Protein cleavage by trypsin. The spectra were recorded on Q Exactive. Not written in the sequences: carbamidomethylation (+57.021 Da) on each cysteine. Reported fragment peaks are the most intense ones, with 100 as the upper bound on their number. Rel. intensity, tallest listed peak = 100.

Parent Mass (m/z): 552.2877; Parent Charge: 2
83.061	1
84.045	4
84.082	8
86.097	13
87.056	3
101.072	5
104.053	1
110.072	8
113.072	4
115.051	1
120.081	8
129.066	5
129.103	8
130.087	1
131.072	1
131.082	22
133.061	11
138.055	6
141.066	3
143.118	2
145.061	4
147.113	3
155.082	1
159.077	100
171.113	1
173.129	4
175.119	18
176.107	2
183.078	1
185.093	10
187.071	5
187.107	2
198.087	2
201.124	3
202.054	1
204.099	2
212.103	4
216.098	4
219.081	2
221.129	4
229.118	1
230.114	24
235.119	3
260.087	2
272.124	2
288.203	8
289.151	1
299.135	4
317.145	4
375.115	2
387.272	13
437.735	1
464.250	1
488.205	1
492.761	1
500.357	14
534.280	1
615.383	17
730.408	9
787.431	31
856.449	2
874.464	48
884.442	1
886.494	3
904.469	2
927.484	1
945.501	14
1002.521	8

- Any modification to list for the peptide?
  Negative.

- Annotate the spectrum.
  175.119: y1 +R, 288.203: y2 +L, 387.272: y3 +V, 500.357: y4 +I, 615.383: y5 +D, 730.408: y6 +D, 787.431: y7 +G, 874.464: y8 +S, 437.735: y8²⁺, 945.501: y9 +A, 1002.521: y10 +G, 159.077: b2 +TG, 230.114: b3 +A, 317.145: b4 +S, 856.449: y8-H2O, 927.484: y9-H2O, 464.250: y9-H2O²⁺, 492.761: y10-H2O²⁺, 141.066: b2-H2O, 212.103: b3-H2O, 299.135: b4-H2O, 131.082: a2, 289.151: a4, 101.072: int. GA-CO, 129.066: int. GA, 145.061: int. SG, 198.087: int. GAS-H2O, 201.124: int. DI-CO, 216.098: int. GAS, 229.118: int. DI, 260.087: int. SGD, 375.115: int. SGDD, 86.097: immonium L/I

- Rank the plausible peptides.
  TGASGDDIVLR [0.99]